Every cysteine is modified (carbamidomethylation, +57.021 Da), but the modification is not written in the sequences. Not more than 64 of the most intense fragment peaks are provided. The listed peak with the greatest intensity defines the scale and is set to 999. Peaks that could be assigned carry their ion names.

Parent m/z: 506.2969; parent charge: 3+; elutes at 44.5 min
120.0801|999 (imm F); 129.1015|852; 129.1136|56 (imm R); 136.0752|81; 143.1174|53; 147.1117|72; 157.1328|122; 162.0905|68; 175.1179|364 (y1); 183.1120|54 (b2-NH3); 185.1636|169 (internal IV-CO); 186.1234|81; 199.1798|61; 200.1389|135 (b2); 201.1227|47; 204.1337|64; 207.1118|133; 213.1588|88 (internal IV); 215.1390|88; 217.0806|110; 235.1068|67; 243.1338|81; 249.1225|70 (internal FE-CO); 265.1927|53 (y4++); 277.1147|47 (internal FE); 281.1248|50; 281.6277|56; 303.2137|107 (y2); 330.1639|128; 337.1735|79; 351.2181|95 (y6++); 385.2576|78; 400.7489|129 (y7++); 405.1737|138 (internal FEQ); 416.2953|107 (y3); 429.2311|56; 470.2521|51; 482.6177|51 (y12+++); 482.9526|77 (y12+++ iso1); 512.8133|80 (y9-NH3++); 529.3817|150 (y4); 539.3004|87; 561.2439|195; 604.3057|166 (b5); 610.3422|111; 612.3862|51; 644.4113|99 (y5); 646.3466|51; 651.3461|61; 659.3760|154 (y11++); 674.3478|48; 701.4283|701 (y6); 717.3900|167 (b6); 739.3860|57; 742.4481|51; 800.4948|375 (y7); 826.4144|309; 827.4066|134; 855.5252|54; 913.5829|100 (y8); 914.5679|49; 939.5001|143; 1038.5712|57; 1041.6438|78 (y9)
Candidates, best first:
* AKFEQIVGDLIKR: high
Chemical formula: C69H117N19O19 | Error: -5.6 ppm | Matched intensity: 55% | Bonds covered: 11 of 12 | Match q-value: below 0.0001 | Protein: Heat shock protein hsp-6 (hsp-6, P11141) | Residues: 328-340 | Taxon: Caenorhabditis elegans | Observed mass: 1515.869 Da | Residues the ladder does not order: F3-E4

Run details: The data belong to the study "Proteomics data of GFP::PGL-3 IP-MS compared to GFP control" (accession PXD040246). Biological source: Caenorhabditis elegans. Proteolytic enzyme: trypsin. Peptides were fragmented with HCD and the spectra were recorded on Orbitrap Exploris 480.